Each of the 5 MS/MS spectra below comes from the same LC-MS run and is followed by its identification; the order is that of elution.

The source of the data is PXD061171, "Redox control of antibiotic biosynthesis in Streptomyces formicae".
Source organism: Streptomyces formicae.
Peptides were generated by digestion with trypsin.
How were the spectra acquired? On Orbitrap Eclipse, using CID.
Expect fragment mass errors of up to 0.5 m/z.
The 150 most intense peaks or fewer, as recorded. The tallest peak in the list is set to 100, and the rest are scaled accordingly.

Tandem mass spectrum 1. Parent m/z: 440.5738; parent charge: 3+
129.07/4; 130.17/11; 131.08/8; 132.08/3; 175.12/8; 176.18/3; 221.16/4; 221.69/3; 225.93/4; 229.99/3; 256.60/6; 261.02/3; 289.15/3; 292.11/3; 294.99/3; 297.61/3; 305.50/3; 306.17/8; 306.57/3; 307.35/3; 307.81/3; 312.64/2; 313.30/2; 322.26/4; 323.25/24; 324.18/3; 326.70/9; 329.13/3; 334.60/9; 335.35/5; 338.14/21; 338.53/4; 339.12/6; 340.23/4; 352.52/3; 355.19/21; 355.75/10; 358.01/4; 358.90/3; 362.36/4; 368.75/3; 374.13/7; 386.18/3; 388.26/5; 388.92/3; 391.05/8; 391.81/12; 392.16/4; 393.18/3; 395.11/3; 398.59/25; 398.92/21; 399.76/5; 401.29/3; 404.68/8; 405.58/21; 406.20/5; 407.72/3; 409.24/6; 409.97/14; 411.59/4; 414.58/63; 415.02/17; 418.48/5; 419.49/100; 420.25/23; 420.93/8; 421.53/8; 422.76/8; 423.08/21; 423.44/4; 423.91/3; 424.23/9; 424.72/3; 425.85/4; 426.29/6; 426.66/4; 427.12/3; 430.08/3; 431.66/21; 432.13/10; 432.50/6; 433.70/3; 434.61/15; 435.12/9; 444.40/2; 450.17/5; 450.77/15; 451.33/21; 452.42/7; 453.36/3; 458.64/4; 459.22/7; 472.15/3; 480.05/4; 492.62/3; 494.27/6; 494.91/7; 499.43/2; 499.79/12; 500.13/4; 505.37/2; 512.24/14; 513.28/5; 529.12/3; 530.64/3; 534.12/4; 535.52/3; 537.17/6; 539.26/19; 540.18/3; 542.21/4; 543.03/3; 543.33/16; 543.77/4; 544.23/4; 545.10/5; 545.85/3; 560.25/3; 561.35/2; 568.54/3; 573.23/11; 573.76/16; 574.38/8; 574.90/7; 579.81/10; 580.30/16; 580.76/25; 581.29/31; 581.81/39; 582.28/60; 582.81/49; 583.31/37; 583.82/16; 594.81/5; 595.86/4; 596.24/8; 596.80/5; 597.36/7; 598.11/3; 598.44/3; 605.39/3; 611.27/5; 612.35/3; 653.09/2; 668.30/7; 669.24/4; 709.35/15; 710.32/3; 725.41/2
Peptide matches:
1. (+304.21)-SM(+15.99)LGVAHER, 90%
Mods: a TMTpro tag on the N-terminus and oxidation on M2
Share of listed intensity explained: 10%
Backbone bonds with an ion: 5 of 8
Matched peaks: 355.19 [b4++]; 539.26 [b2]; 573.76 [b8++]; 709.35 [b4]; 434.61 [prec-H2O+++]; 512.24 [y4]; 334.60 [y6++]; 175.12 [y1]; 668.30 [y6]; 513.28 [y4 13C]; 710.32 [b4 13C]; 540.18 [b2 13C]

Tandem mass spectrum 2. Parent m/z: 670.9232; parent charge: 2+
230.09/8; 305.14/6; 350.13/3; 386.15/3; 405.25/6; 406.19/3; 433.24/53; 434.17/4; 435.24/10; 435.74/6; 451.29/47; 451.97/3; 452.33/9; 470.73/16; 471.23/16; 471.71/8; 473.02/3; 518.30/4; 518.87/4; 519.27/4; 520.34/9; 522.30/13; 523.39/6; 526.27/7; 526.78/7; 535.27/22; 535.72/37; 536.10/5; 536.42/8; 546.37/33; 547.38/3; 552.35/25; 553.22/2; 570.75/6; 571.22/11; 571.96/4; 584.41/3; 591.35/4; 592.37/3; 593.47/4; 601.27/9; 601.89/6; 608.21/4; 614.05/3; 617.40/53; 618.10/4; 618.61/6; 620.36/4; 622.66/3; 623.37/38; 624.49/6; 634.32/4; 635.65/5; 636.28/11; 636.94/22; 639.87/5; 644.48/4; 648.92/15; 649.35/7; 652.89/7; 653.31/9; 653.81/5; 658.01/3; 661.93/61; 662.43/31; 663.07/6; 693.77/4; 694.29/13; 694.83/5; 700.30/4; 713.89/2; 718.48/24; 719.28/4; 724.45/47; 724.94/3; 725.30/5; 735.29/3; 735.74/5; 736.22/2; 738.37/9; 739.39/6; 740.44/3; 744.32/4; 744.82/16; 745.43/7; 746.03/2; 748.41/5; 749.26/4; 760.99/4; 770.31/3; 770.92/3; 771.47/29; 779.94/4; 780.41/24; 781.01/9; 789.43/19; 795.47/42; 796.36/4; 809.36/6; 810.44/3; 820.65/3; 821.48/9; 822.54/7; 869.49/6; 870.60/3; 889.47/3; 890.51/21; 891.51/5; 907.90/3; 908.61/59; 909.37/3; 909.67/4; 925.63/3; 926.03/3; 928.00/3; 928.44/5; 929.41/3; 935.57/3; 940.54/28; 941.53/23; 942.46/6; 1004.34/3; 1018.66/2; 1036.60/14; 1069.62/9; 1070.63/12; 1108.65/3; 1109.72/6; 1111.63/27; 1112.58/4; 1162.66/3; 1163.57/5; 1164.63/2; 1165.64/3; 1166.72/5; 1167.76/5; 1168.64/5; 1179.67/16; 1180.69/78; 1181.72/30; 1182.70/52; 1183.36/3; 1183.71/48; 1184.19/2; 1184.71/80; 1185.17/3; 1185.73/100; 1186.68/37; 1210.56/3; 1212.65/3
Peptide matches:
1. (+304.21)-QLATATK(+304.21), 99%
Mods: a TMTpro tag on the N-terminus and a TMTpro tag on K7
Share of listed intensity explained: 32%
Backbone bonds with an ion: 6 of 6
Matched peaks: 661.93 [prec-H2O++]; 908.61 [y6]; 433.24 [b1]; 617.40 [b3]; 724.45 [y4]; 451.29 [y1]; 795.47 [y5]; 623.37 [y3]; 546.37 [b2]; 771.47 [b5-H2O]; 552.35 [y2]; 718.48 [b4]; 535.27 [y2-NH3]; 890.51 [b6]; 789.43 [b5]; 405.25 [a1]; 624.49 [y3 13C]; 434.17 [b1 13C]; 796.36 [y5 13C]; 547.38 [b2 13C]; 553.22 [y2 13C]

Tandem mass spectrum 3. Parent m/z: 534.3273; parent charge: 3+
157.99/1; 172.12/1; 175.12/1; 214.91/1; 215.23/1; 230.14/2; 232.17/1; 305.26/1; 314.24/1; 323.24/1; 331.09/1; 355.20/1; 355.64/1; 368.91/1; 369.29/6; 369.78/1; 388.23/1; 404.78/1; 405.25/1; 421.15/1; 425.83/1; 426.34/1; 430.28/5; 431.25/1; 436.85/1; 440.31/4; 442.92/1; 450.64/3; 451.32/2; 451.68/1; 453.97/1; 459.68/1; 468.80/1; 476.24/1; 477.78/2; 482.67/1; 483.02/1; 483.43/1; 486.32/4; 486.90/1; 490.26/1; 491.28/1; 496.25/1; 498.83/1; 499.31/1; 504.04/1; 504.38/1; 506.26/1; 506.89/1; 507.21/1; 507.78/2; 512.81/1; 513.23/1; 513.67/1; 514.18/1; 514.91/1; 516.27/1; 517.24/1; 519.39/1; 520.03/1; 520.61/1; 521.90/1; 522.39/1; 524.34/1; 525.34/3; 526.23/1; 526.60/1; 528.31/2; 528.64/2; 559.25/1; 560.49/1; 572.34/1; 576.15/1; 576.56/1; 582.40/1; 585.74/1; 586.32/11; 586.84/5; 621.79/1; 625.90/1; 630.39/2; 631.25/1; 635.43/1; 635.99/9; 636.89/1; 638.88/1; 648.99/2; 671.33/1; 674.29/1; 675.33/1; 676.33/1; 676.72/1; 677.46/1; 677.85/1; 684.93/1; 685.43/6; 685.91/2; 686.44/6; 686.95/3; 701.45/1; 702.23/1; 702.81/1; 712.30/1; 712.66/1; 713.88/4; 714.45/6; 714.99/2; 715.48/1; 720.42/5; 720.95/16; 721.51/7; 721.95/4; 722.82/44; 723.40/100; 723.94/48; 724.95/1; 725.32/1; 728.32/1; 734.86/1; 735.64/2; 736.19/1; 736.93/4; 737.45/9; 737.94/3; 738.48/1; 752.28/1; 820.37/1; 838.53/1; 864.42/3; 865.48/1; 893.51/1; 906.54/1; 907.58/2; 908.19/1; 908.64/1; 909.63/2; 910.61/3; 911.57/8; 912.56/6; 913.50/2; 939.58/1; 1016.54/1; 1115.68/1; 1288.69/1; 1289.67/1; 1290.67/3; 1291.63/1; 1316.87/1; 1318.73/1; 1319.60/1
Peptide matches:
1. (+304.21)-K(+304.21)YAAEVVGR, 90%
Mods: a TMTpro tag on the N-terminus and a TMTpro tag on K1
Share of listed intensity explained: 14%
Backbone bonds with an ion: 6 of 8
Matched peaks: 586.32 [b5++]; 737.45 [b1]; 635.99 [b6++]; 369.29 [b1++]; 685.43 [b7++]; 430.28 [y4]; 713.88 [b8++]; 486.32 [b3++]; 864.42 [y8]; 630.39 [y6]; 865.48 [y8 13C]; 431.25 [y4 13C]; 631.25 [y6 13C]

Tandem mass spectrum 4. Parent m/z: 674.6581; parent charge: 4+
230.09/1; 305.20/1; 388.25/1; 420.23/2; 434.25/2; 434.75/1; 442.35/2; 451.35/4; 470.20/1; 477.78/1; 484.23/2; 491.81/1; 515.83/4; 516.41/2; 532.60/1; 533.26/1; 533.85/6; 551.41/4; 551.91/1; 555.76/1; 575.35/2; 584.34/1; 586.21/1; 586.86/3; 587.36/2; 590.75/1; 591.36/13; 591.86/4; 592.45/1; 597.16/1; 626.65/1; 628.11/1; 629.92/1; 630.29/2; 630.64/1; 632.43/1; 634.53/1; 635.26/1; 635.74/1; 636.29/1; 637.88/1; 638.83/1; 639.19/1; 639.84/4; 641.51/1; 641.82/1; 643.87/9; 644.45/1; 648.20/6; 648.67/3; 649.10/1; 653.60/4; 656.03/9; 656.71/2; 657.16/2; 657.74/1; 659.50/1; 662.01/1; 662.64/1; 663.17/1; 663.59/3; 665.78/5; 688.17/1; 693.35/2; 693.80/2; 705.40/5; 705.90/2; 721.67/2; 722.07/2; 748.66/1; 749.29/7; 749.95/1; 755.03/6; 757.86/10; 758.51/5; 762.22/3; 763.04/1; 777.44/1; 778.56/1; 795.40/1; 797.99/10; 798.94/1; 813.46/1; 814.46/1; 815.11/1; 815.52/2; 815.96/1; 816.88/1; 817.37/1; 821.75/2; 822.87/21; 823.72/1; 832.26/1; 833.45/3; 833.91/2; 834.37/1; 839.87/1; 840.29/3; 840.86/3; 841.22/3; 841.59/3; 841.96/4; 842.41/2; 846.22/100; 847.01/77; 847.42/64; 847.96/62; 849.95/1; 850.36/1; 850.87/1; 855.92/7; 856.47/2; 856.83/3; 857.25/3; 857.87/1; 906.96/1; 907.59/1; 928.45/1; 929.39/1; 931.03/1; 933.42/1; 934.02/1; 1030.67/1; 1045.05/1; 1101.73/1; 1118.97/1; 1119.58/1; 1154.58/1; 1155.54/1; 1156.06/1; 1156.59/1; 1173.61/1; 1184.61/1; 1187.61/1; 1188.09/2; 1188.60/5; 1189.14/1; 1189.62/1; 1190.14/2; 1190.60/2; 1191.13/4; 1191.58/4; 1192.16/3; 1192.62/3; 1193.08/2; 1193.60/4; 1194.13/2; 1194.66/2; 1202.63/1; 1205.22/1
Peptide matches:
1. (+304.21)-EVTK(+304.21)DEVNAAFK(+304.21)K(+304.21), 90%
Mods: a TMTpro tag on the N-terminus, a TMTpro tag on K4, a TMTpro tag on K12 and a TMTpro tag on K13
Share of listed intensity explained: 11%
Backbone bonds with an ion: 7 of 12
Matched peaks: 591.36 [b5++]; 757.86 [y8++]; 797.99 [b9++]; 643.87 [y6++]; 656.03 [b6++]; 533.85 [b4++]; 705.40 [b7++]; 451.35 [y1]; 833.45 [b10++]

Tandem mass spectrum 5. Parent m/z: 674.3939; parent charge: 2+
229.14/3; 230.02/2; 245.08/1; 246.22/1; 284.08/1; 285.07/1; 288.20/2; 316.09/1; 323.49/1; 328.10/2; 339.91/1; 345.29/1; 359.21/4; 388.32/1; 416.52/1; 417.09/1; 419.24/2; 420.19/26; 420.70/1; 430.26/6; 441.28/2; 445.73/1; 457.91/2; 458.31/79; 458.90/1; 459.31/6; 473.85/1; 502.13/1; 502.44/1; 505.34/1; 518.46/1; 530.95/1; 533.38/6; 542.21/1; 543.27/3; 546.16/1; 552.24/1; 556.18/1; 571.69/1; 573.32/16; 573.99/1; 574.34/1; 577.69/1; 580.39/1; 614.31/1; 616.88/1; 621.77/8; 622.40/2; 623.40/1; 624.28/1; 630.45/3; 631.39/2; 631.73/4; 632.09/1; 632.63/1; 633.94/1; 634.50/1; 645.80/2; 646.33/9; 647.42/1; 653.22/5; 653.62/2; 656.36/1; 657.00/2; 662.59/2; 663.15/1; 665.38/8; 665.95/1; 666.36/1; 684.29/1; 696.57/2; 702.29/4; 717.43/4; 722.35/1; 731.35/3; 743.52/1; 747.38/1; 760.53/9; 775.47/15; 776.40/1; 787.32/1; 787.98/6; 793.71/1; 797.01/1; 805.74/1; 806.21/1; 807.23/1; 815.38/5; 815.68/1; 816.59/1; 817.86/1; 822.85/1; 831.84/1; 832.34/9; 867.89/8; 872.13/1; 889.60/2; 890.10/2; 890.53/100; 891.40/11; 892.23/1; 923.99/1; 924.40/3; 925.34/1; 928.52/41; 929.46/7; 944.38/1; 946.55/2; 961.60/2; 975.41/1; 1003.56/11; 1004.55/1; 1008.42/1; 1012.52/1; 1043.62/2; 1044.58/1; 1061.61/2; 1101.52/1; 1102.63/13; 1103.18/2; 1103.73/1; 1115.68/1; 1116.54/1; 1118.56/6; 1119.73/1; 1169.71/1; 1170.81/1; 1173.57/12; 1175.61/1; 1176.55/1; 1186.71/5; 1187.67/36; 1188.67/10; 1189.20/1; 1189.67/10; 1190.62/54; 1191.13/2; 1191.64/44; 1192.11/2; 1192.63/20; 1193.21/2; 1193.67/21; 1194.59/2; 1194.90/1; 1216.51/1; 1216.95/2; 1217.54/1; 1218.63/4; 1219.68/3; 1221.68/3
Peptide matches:
1. (+304.21)-DLLEDIVAR, 99%
Mods: a TMTpro tag on the N-terminus
Share of listed intensity explained: 47%
Backbone bonds with an ion: 8 of 8
Matched peaks: 890.53 [b5]; 458.31 [y4]; 928.52 [y8]; 420.19 [b1]; 573.32 [y5]; 775.47 [b4]; 1102.63 [b7]; 1173.57 [b8]; 891.40 [b5 13C]; 1003.56 [b6]; 646.33 [b3]; 665.38 [prec-H2O++]; 929.46 [y8 13C]; 533.38 [b2]; 815.38 [y7]; 702.29 [y6]; 229.14 [y2-NH3]; 328.10 [y3-NH3]; 1004.55 [b6 13C]; 776.40 [b4 13C]; 647.42 [b3 13C]